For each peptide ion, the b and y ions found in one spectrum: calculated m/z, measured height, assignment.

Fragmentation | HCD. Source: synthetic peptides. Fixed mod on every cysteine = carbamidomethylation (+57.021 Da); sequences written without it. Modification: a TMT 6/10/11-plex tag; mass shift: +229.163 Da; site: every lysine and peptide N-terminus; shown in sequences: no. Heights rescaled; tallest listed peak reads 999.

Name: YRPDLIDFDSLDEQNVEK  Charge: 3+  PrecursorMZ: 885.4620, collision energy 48
1364.705 ... 90 "b9"
1102.609 ... 140 "b7"
987.582 ... 30 "b6"
975.531 ... 20 "y6"
947.486 ... 20 "y14^2"
874.498 ... 50 "b5"
846.488 ... 40 "y5"
840.428 ... 50 "b12^2"
761.414 ... 330 "b4"
726.372 ... 50 "b10^2"
718.430 ... 100 "y4"
703.354 ... 10 "y10^2"
682.856 ... 270 "b9^2"
646.387 ... 30 "b3"
625.343 ... 30 "b8^2"
604.387 ... 130 "y3"
551.808 ... 490 "b7^2"
549.335 ... 90 "b2"
505.318 ... 430 "y2"
494.295 ... 80 "b6^2"
437.753 ... 90 "b5^2"
423.748 ... 30 "y5^2"
393.234 ... 130 "b1"
381.211 ... 999 "b4^2"
376.276 ... 410 "y1"
275.171 ... 20 "b2^2"

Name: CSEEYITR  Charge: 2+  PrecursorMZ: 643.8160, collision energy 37
1112.513 ... 190 "b7"
1011.465 ... 310 "b6"
898.381 ... 939 "b5"
897.431 ... 290 "y7"
810.399 ... 70 "y6"
735.318 ... 999 "b4"
681.357 ... 220 "y5"
606.275 ... 300 "b3"
552.314 ... 370 "y4"
477.233 ... 90 "b2"
390.201 ... 220 "b1"
389.251 ... 50 "y3"
276.167 ... 110 "y2"
175.119 ... 689 "y1"

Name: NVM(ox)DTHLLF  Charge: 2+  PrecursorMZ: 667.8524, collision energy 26
1056.535 ... 20 "b7"
943.451 ... 100 "b6"
806.392 ... 130 "b5"
705.344 ... 150 "b4"
630.361 ... 60 "y5"
590.317 ... 10 "b3"
585.313 ... 649 "b8^2"
528.771 ... 999 "b7^2"
472.229 ... 919 "b6^2"
279.170 ... 20 "y2"

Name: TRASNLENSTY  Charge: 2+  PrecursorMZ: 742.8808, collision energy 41
1202.633 ... 20 "b9"
1115.601 ... 130 "b8"
1001.558 ... 300 "b7"
872.515 ... 130 "b6"
759.431 ... 370 "b5"
652.344 ... 20 "b10^2"
645.388 ... 70 "b4"
601.820 ... 130 "b9^2"
558.304 ... 769 "b8^2"
501.283 ... 999 "b7^2"
436.761 ... 250 "b6^2"
380.219 ... 470 "b5^2"
331.218 ... 90 "b1"
283.129 ... 260 "y2"
182.081 ... 480 "y1"